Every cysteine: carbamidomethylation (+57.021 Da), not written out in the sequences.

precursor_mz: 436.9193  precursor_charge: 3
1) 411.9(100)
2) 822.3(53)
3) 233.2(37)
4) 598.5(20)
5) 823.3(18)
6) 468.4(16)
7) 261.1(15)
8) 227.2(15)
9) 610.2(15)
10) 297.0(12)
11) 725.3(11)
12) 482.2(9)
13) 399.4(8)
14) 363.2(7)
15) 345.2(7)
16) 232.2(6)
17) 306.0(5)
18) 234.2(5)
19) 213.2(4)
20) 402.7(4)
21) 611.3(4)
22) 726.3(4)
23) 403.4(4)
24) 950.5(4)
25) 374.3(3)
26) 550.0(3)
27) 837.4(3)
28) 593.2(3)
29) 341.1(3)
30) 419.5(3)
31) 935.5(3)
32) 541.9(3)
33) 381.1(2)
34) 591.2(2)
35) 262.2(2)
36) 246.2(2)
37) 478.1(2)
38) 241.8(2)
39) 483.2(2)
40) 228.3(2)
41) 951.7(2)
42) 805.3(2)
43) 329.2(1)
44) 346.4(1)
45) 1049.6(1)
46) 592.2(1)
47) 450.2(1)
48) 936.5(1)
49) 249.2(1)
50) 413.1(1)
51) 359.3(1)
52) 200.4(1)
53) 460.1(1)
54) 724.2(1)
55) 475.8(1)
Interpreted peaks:
232.2,y2
345.2,y3
482.2,y4
610.2,y5
725.3,y6
363.2,y6++
822.3,y7
411.9,y7++
935.5,y8
468.4,y8++
541.9,y9++
598.5,y10++
399.4,y10+++
227.2,b2
374.3,b3
593.2,y5-NH3
402.7,y7-H2O++
341.1,b6-H2O++
297.0,y5-NH3++ or y5-H2O++
483.2,y4 M+1
611.3,y5 M+1
726.3,y6 M+1
823.3,y7 M+1
936.5,y8 M+1
Candidate sequences:
- ILFLPDQHLGR, 99%
PTMs: none | Calculated monoisotopic mass: 1307.7350 Da | Bond coverage: 9 of 10 | Neutral mass: 1307.736 Da | Order not shown by the fragments: G10-R11

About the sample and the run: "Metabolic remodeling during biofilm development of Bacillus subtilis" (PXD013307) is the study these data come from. The sample originates from Bacillus subtilis subsp. subtilis NCIB 3610 = ATCC 6051 = DSM 10. Recorded for this sample: strain: NCIB 3610; material: pellicle biofilm cells; time: 28 h. Proteolysis: trypsin. Tandem mass spectra were obtained by HCD. Fragments were measured at unit resolution, so match them within 0.5 m/z.